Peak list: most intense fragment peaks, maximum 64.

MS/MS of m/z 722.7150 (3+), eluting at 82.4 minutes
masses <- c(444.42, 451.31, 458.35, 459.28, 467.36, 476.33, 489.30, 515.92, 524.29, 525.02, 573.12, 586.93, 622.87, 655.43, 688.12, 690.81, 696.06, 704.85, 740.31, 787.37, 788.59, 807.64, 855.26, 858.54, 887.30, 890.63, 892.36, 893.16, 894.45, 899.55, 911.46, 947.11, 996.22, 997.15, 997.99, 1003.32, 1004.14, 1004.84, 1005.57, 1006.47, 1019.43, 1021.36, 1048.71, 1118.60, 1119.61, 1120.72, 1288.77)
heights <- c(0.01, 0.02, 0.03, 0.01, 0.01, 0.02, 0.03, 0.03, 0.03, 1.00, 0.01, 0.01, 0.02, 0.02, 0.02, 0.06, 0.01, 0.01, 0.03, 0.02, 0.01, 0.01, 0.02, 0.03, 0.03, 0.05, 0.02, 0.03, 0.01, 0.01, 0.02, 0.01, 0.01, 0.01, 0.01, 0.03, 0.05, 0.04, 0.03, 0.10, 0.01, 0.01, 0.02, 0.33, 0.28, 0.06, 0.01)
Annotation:
458.35 y4
525.02 b7 2+
858.54 y8
890.63 b14 2+
1048.71 b7
1118.60 y10
1119.61 y10 isotope
Top hit: [+304.2071]-RPSANCDPYAVTEAIVR (confident)
Chemical formula: C87[13C]7H153N25[15N]2O29S; Theoretical neutral mass: 2165.1224 Da; Mass error: +0.4 ppm; Explained intensity: 66%; Cleavages seen: 4 of 16; Observed mass: 2165.123 Da

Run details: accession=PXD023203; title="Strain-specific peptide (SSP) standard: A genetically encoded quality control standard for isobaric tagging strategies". Sample origin: Mus musculus. A TMTpro 16-plex reference sample built from liver proteomes of eight genetically divergent mouse strains serves as a standard to measure reporter-ion interference, using peptides carrying strain-specific missense variants. The same mixed standard was injected in triplicate with three acquisition methods (high-resolution MS2, SPS-MS3, real-time-search MS3), each with and without FAIMS ion mobility. The sample: material: liver; mixed channels: liver from 8 mouse strains (129S1/SvImJ, A/J, C57BL/6J, CAST/EiJ, NOD/ShiLtJ, NZO/HlLtJ, PWK/PhJ, WSB/EiJ). enzyme=trypsin. The mass spectrometer used was Orbitrap Eclipse, with CID as the fragmentation method. MS2 resolution: low (0.5 m/z tolerance).